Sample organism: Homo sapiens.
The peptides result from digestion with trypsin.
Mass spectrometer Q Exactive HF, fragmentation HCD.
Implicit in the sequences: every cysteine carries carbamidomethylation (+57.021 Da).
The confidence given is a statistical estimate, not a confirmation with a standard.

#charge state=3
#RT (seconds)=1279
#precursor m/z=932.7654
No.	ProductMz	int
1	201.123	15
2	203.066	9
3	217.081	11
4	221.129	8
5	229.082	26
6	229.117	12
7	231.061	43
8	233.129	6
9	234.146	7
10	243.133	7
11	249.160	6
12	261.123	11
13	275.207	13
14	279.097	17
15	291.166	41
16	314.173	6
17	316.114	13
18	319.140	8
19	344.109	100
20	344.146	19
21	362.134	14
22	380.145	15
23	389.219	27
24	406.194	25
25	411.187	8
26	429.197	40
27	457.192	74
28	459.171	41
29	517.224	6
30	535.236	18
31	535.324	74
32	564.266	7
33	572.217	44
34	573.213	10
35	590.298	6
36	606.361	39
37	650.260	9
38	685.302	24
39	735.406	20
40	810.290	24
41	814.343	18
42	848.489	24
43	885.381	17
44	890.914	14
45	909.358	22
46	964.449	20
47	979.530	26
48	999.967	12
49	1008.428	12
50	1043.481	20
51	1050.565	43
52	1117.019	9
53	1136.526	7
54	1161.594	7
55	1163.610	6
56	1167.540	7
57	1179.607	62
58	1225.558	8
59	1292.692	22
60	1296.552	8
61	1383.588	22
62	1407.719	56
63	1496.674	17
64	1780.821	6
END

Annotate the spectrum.
234.146 = y2 +SK, 291.166 = y3 +G, 406.194 = y4 +N(+0.98), 535.236 = y5 +E, 650.260 = y6 +D, 810.290 = y7 +C, 909.358 = y8 +V, 1008.428 = y9 +V, 1136.526 = y10 +K, 1296.552 = y11 +C, 1383.588 = y12 +S, 1496.674 = y13 +L, 1780.821 = y16 +GNI, 890.914 = y16++, 964.449 = y17++ +F, 999.967 = y18++ +A, 1043.481 = y19++ +S, 1117.019 = y20++ +F, 1167.540 = y21++ +T, 564.266 = b5, 517.224 = y5-H2O, 319.140 = internal-FGN, 362.134 = internal-YDT-H2O, 380.145 = internal-YDT

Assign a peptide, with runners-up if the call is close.
#1 ALYDTFSAFGNILSCKVVCDEN(+0.98)GSK - 99%

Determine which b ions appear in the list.
b5.

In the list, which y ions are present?
y2, y3, y4, y5, y6, y7, y8, y9, y10, y11, y12, y13, y16, y17, y18, y19, y20 and y21.

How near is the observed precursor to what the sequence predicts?
Referenced to the computed m/z of 932.7667, the error is -1.4 ppm.

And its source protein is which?
Polyadenylate-binding protein 1 (PABPC1, P11940), residues 114 to 138; number of other genes with the same peptide: 1.